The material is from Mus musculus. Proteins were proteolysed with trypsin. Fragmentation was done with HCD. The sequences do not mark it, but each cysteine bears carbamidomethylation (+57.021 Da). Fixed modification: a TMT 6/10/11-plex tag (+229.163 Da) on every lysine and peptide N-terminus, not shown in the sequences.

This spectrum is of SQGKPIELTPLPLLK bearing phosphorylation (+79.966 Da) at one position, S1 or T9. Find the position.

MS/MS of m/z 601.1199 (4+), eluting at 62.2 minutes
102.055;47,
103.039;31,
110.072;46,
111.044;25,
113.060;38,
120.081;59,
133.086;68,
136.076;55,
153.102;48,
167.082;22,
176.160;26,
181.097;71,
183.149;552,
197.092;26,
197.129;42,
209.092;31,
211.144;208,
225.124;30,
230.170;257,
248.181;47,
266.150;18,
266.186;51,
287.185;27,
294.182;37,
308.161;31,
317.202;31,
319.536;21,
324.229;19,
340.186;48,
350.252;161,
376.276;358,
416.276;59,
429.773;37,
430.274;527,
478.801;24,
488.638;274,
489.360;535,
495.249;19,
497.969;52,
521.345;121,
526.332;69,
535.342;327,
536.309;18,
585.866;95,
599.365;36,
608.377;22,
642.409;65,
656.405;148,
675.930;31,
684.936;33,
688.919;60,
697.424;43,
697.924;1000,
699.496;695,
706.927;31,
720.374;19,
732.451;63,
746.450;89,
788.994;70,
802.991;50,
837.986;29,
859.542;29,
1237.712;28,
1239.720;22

So it is T9: SQGKPIELT[+79.9663]PLPLLK. Agreement with b4++ at 430.274, b6++ at 535.342 and b8++ at 656.405 is found for T9 but not for S1.

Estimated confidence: 99%
Fragment assignments:
  376.276 y1
  489.360 y2
  699.496 y4
  350.252 y4++
  317.202 b1
  859.542 b4
  430.274 b4++
  478.801 b5++
  535.342 b6++
  656.405 b8++
  526.332 b6-H2O++
  697.924 b9-H3PO4++
  746.450 b10-H3PO4++
  802.991 b11-H3PO4++
  183.149 int(PI-CO)
  211.144 int(PI)
  324.229 int(LPL)
  340.186 int(PIE)
  102.055 imm(E)
  230.170 whole tag